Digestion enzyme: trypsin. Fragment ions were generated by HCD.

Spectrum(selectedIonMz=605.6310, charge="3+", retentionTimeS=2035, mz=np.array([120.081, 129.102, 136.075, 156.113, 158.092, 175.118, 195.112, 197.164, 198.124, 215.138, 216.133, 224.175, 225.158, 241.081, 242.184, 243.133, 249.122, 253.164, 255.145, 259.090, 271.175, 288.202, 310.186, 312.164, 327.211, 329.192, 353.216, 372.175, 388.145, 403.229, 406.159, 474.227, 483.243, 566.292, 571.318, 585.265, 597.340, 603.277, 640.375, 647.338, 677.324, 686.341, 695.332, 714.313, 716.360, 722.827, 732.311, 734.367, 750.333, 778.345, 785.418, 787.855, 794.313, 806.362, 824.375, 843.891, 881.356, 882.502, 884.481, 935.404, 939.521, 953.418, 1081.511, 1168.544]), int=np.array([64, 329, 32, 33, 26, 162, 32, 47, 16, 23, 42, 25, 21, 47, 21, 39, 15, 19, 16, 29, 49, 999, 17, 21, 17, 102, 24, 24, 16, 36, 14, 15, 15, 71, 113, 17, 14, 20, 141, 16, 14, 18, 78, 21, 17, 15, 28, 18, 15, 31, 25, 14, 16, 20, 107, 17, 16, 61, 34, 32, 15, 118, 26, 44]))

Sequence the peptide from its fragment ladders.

The 3+ precursor ion, m/z 605.6310, has neutral mass 1813.871 Da.

y ladder, read from the C-terminal end, beginning with water plus a proton (19.018):
y1 175.118: +156.100 = R
y2 288.202: +113.084 = L/I
y3 403.229: +115.027 = D
y4 566.292: +163.063 = Y
y5 695.332: +129.040 = E
y6 824.375: +129.043 = E
y7 953.418: +129.043 = E
y8 1081.511: +128.093 = K
y9 1168.544: +87.033 = S
The whole peptide (MH+) lies 646.33 above the last y ion, matching a gap, left open

From the N-terminus, the b series, with one proton (1.007) as its origin:
b2 242.184: +241.177 = a mass that would fit K + L/I
b? 647.338: +405.154 = a gap, left open
b? 734.367: +87.029 = S

The steps fix (241.177 Da)(405.154 Da)SKEEEYDLR, where a mass stands for residues that they leave open. Leu and Ile weigh the same, so both are written L.

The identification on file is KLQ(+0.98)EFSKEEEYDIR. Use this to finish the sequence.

KL weighs 241.179, for the gap of 241.177.
Q(+0.98)EF weighs 405.154, for the gap of 405.154.
The whole peptide comes to 1813.873 Da, against 1813.871 measured.

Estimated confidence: confident, 99%
Peaks accounted for: 120.081 [immonium F] | 136.075 [immonium Y] | 158.092 [y1-NH3+] | 175.118 [y1+] | 198.124 [internal SK-H2O] | 215.138 [internal LQ(+0.98)-CO] | 216.133 [internal SK] | 224.175 [b2-H2O+] | 225.158 [b2-NH3+] | 241.081 [internal Q(+0.98)E-H2O] | 242.184 [b2+] | 243.133 [internal LQ(+0.98)] | 259.090 [internal Q(+0.98)E] | 271.175 [y2-NH3+] | 288.202 [y2+] | 353.216 [b3-H2O+] | 372.175 [internal LQ(+0.98)E] | 403.229 [y3+] | 406.159 [internal Q(+0.98)EF] | 483.243 [b4-NH3+] | 566.292 [y4+] | 647.338 [b5+] | 677.324 [y5-H2O+] | 695.332 [y5+] | 714.313 [y11-NH3++] | 716.360 [b6-H2O+] | 722.827 [y11++] | 734.367 [b6+] | 778.345 [y12-H2O++] | 806.362 [y6-H2O+] | 824.375 [y6+] | 843.891 [y13++] | 935.404 [y7-H2O+] | 953.418 [y7+] | 1081.511 [y8+] | 1168.544 [y9+]